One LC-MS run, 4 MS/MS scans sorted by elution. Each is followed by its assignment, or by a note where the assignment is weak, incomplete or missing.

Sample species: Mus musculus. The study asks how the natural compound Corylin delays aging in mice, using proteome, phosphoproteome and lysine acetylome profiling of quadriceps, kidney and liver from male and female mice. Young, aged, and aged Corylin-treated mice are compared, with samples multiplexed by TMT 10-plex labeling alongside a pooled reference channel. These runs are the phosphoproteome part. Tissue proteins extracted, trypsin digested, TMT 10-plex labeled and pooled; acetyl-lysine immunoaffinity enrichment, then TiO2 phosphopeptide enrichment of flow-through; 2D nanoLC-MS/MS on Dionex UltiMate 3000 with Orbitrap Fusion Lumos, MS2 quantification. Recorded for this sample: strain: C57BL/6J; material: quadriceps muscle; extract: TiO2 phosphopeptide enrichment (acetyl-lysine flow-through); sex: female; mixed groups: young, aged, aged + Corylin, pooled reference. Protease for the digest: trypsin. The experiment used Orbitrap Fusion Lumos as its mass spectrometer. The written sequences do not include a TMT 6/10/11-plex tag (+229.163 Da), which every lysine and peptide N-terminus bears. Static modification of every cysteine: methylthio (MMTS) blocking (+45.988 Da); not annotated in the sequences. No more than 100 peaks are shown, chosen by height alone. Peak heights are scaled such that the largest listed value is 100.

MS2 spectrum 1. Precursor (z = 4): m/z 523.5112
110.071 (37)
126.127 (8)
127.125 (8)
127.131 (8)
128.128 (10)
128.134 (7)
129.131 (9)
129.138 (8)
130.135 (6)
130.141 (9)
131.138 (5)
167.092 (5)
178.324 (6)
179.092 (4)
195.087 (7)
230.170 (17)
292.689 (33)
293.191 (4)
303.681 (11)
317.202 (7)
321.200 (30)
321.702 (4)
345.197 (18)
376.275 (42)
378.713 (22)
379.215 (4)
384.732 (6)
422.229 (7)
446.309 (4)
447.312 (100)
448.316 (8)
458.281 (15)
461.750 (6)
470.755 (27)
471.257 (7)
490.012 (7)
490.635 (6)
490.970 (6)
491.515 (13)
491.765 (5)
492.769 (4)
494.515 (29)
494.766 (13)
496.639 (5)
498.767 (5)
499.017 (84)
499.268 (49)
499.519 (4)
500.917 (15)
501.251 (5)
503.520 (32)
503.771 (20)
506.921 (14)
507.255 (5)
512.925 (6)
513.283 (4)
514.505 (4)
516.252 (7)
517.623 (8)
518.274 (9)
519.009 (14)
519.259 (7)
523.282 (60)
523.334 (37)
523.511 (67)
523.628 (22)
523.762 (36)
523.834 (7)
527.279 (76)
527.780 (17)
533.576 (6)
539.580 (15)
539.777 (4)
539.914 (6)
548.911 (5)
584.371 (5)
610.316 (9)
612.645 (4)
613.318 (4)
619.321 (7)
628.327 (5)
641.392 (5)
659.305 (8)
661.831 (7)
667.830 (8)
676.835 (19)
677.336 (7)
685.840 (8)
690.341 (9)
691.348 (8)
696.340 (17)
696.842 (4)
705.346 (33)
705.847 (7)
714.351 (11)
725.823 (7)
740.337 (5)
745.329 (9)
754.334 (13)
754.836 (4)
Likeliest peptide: DIPGRESSPS(ph)N(deam)GHAK
Confidence: fairly confident, 90%
Fragment ions: 110.071 [immonium H], 126.127 [tag reporter], 127.125 [tag reporter], 127.131 [tag reporter], 128.128 [tag reporter], 128.134 [tag reporter], 129.131 [tag reporter], 129.138 [tag reporter], 130.135 [tag reporter], 130.141 [tag reporter], 131.138 [tag reporter], 167.092 [int GH-CO], 195.087 [int GH], 230.170 [whole tag], 292.689 [y3++], 293.191 [y3++ M+1], 317.202 [a1+], 321.200 [y4++], 321.702 [y4++ M+1], 345.197 [b1+], 376.275 [y1+], 378.713 [y5++], 379.215 [y5++ M+1], 384.732 [b5++], 447.312 [y2+], 448.316 [y2+ M+1], 458.281 [b2+], 461.750 [y7-H3PO4++], 499.017 [p-H3PO4++++], 499.268 [p-H3PO4++++ M+1], 499.519 [p-H3PO4++++ M+2], 519.009 [p-H2O++++], 519.259 [p-NH3++++], 523.511 [p++++], 523.762 [p++++ M+1], 527.279 [b8-H2O++], 527.780 [b8-H2O++ M+1], 548.911 [b13+++], 584.371 [y3+], 619.321 [b10-H3PO4++], 641.392 [y4+], 659.305 [b10-H2O++], 676.835 [b11-H3PO4++], 677.336 [b11-H3PO4++ M+1], 705.346 [b12-H3PO4++], 705.847 [b12-H3PO4++ M+1], 725.823 [b11++], 740.337 [y11++], 745.329 [b12-H2O++], 754.334 [b12++], 754.836 [b12++ M+1]

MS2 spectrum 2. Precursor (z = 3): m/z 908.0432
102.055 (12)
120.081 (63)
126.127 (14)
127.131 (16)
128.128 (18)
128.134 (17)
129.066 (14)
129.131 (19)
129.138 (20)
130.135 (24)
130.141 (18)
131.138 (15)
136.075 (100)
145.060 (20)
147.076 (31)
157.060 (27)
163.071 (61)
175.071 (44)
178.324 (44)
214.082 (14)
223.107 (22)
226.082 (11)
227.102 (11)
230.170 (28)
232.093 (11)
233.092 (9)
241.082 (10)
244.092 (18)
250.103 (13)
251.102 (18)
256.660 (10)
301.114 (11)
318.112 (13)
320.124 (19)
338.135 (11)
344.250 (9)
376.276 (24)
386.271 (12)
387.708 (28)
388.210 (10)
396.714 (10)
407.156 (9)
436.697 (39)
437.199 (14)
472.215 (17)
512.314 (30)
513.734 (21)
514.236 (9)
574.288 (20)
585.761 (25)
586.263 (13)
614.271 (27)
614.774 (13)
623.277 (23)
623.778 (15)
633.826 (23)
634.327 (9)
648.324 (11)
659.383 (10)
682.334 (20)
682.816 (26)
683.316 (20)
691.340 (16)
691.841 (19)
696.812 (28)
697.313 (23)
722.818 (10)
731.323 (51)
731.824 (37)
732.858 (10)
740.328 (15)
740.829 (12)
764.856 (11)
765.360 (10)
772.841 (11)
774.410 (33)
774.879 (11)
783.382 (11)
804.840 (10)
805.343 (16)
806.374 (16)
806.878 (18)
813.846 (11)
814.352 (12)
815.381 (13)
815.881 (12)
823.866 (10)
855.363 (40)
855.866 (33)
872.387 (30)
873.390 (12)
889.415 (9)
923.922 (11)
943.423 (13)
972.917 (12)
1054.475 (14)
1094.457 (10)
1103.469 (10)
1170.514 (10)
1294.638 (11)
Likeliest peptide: RGS(ph)FDATGSGFSM(ox)TFSSSSYSSSG
Confidence: confident, 99%
Fragment ions: 120.081 [immonium F], 126.127 [tag reporter], 127.131 [tag reporter], 128.128 [tag reporter], 128.134 [tag reporter], 129.131 [tag reporter], 129.138 [tag reporter], 130.135 [tag reporter], 130.141 [tag reporter], 131.138 [tag reporter], 136.075 [immonium Y], 145.060 [y2-H2O+], 147.076 [int SS-CO], 157.060 [int SS-H2O], 163.071 [y2+], 175.071 [int SS], 223.107 [int SY-CO], 230.170 [whole tag], 232.093 [y3-H2O+], 233.092 [int SY-H2O], 250.103 [y3+], 251.102 [int SY], 256.660 [b3-H3PO4++], 320.124 [int SSY-H2O], 338.135 [int SSY], 386.271 [b1+], 387.708 [b5-H3PO4++], 388.210 [b5-H3PO4++ M+1], 436.697 [b5++], 437.199 [b5++ M+1], 472.215 [b6++], 512.314 [b3-H3PO4+], 513.734 [b7-H2O++], 514.236 [b7-H2O++ M+1], 574.288 [b10-H3PO4++], 585.761 [b9-H2O++], 586.263 [b9-H2O++ M+1], 614.271 [b10-H2O++], 614.774 [b10-H2O++ M+1], 623.277 [b10++], 623.778 [b10++ M+1], 659.383 [b4-H3PO4+], 691.340 [b12-H3PO4++], 691.841 [b12-H3PO4++ M+1], 696.812 [b11++], 697.313 [b11++ M+1], 731.323 [b12-H2O++], 731.824 [b12-H2O++ M+1], 740.328 [b12++], 740.829 [b12++ M+1], 764.856 [b13-H3PO4++], 765.360 [b13-H3PO4++ M+1], 774.410 [b5-H3PO4+], 804.840 [b13-H2O++], 805.343 [b13-H2O++ M+1], 813.846 [b13++], 814.352 [b13++ M+1], 815.381 [b14-H3PO4++], 815.881 [b14-H3PO4++ M+1], 855.363 [b5-NH3+], 872.387 [b5+], 873.390 [b5+ M+1], 943.423 [b6+], 1170.514 [b9-H2O+], 1294.638 [b11-H3PO4+]

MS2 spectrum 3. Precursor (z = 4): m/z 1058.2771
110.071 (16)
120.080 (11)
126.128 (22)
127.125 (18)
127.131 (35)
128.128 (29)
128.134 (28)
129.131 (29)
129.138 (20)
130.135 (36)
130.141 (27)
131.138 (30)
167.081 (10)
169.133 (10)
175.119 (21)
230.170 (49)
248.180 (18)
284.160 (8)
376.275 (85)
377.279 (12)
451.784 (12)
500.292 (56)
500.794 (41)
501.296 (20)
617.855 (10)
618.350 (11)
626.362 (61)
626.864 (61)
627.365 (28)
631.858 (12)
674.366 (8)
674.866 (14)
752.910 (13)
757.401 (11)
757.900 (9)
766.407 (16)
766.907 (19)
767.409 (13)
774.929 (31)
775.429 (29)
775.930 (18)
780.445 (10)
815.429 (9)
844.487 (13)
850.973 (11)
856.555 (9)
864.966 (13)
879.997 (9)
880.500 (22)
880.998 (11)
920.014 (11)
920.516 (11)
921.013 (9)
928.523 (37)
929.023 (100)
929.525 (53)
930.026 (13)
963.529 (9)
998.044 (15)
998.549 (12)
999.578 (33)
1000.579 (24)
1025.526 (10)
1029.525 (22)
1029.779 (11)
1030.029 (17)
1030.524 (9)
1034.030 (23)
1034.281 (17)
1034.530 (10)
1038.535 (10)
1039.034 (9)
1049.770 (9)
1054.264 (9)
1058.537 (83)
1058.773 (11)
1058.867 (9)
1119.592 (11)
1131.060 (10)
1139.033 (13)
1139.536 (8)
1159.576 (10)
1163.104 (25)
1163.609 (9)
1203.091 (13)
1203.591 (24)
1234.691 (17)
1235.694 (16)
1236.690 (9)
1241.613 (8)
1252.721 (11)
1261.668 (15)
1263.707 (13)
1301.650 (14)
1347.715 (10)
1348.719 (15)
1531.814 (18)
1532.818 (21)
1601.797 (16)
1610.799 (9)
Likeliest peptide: RGLLSQN(deam)GS(ph)FGPSPVSGGECSPPLPAEPPGRPLSATLSR selected as M+1
Confidence: fairly confident, 90%
Fragment ions: 120.080 [immonium F], 126.128 [tag reporter], 127.125 [tag reporter], 127.131 [tag reporter], 128.128 [tag reporter], 128.134 [tag reporter], 129.131 [tag reporter], 129.138 [tag reporter], 130.135 [tag reporter], 130.141 [tag reporter], 131.138 [tag reporter], 175.119 [y1+], 230.170 [whole tag], 284.160 [int SPV], 500.292 [b7++], 500.794 [b7++ M+1], 501.296 [b7++ M+2], 626.362 [y12++], 626.864 [y12++ M+1], 627.365 [y12++ M+2], 757.401 [b13-H3PO4++], 757.900 [b13-H3PO4++ M+1], 774.929 [y15++], 775.429 [y15++ M+1], 775.930 [y15++ M+2], 844.487 [y8+], 879.997 [y17++], 880.500 [y17++ M+1], 880.998 [y17++ M+2], 920.014 [y18-NH3++], 920.516 [y18-NH3++ M+1], 921.013 [y18-NH3++ M+2], 928.523 [y18++], 929.023 [y18++ M+1], 929.525 [y18++ M+2], 930.026 [y18++ M+3], 963.529 [y19-NH3++], 999.578 [b7+], 1000.579 [b7+ M+1], 1131.060 [y22-NH3++], 1159.576 [y23-NH3++], 1203.091 [y24-NH3++], 1203.591 [y24-NH3++ M+1], 1234.691 [y12-NH3+], 1235.694 [y12-NH3+ M+1], 1236.690 [y12-NH3+ M+2], 1531.814 [y15-NH3+], 1532.818 [y15-NH3+ M+1]

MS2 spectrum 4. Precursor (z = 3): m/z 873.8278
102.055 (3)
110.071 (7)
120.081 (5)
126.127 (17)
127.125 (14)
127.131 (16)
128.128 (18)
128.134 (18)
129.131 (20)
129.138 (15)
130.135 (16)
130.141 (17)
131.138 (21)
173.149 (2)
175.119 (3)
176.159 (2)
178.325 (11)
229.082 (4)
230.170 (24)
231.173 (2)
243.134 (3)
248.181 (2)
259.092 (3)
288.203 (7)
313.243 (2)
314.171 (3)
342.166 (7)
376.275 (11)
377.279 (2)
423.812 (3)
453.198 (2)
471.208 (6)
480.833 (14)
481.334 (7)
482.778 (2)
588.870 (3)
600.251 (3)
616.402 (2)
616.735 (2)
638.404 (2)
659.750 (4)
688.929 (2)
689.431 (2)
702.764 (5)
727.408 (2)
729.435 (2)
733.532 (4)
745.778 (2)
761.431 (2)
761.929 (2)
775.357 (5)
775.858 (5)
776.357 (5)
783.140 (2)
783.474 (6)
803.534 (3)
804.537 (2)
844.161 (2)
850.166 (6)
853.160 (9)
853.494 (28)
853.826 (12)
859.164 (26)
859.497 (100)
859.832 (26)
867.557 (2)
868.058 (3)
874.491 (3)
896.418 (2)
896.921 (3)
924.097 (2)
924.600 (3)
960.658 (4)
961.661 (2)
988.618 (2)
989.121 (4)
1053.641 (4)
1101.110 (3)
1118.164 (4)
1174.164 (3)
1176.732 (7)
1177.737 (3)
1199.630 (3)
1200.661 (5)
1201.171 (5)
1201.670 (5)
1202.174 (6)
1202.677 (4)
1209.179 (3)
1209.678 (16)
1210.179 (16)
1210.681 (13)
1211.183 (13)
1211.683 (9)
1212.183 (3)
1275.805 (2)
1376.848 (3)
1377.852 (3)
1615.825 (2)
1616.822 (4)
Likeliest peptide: unassigned